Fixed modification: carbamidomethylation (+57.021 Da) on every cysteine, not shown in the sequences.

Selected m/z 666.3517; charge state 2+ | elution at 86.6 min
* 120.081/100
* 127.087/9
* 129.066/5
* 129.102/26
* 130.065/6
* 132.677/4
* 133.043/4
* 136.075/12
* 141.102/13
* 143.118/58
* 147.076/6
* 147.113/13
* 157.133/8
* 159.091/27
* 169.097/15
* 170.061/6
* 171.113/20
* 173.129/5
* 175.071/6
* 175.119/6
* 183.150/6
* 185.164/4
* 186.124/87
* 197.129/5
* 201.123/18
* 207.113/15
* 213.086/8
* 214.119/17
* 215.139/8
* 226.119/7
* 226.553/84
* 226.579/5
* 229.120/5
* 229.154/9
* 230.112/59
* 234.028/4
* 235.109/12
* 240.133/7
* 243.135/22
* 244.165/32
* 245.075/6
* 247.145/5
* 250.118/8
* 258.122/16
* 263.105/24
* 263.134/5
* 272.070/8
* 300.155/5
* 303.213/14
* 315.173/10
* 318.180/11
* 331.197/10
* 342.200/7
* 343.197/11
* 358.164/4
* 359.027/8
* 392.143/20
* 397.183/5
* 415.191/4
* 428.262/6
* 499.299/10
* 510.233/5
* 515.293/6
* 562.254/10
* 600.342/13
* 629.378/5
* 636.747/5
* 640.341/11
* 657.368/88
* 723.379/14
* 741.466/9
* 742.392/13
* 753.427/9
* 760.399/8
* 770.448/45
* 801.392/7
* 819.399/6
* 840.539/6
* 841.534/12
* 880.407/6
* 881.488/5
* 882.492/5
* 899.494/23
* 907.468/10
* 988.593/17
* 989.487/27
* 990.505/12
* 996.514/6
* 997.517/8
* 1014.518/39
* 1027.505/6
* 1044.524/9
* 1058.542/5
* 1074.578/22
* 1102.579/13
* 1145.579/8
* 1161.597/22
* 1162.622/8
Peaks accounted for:
| m/z | ion |
|---|---|
| 230.112 | y2 |
| 343.197 | y3 |
| 499.299 | y4 |
| 600.342 | y5 |
| 657.368 | y6 |
| 770.448 | y7 |
| 899.494 | y8 |
| 1014.518 | y9 |
| 1161.597 | y10 |
| 171.113 | b2 |
| 318.180 | b3 |
| 562.254 | b5 |
| 989.487 | b9 |
| 1102.579 | b10 |
| 213.086 | y2-17 |
| 640.341 | y6-17 |
| 753.427 | y7-17 |
| 881.488 | y8-18 |
| 996.514 | y9-18 |
| 415.191 | b4-18 |
| 143.118 | a2 |
| 300.155 | ELG internal |
| 392.143 | FDE internal |
| 428.262 | LGTR internal |
| 120.081 | F immonium |
| 882.492 | y8-18 M+1 |
Sequence: GIFDELGTRLPN
Confidence in the match: 99%
Share of listed intensity explained: 42%; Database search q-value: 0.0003; Neutral mass: 1330.689 Da; Cleavage: one end was not made by the enzyme

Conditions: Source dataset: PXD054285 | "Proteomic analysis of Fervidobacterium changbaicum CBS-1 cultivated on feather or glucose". organism=Fervidobacterium changbaicum. Sample details: strain: CBS-1; genome: CP026721. The digesting enzyme was trypsin. Acquisition was done on Orbitrap Exploris 480.